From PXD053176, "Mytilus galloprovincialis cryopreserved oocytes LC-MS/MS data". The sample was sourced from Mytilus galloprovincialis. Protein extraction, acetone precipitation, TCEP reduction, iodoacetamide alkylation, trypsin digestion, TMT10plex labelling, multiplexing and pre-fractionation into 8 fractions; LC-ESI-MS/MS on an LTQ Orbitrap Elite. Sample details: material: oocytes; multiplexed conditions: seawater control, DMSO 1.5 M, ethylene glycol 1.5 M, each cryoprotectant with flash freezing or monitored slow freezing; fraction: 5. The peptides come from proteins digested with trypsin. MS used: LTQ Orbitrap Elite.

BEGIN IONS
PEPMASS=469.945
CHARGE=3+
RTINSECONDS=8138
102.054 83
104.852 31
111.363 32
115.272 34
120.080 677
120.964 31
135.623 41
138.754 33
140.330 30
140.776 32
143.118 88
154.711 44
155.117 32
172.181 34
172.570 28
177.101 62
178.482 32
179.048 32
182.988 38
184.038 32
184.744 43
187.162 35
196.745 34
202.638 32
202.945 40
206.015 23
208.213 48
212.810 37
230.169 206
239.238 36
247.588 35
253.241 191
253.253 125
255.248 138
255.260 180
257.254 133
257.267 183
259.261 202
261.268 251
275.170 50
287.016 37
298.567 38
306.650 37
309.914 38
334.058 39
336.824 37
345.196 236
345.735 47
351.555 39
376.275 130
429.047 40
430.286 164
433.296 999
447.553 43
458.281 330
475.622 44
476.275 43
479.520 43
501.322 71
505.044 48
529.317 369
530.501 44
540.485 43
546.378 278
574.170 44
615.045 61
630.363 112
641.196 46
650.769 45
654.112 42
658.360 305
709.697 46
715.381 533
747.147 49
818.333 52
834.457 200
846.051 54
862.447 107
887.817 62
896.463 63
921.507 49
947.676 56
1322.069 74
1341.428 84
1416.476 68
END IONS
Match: [TMT6plex]-DIAEGFLGK[TMT6plex]
Match confidence: 0.99
Chemical formula: C59[13C]8H108N12[15N]2O18
Matched intensity: 54%
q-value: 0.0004
Measured neutral mass: 1406.813 Da
Peak assignments: imm(E) (102.05); imm(F) (120.08); cleaved tag (230.17); b1 (345.20); y1 (376.28); a2 (430.29); y2 (433.30); b2 (458.28); a3 (501.32); b3 (529.32); y3 (546.38); a4 (630.36); b4 (658.36); b5 (715.38); a6 (834.46); b6 (862.45)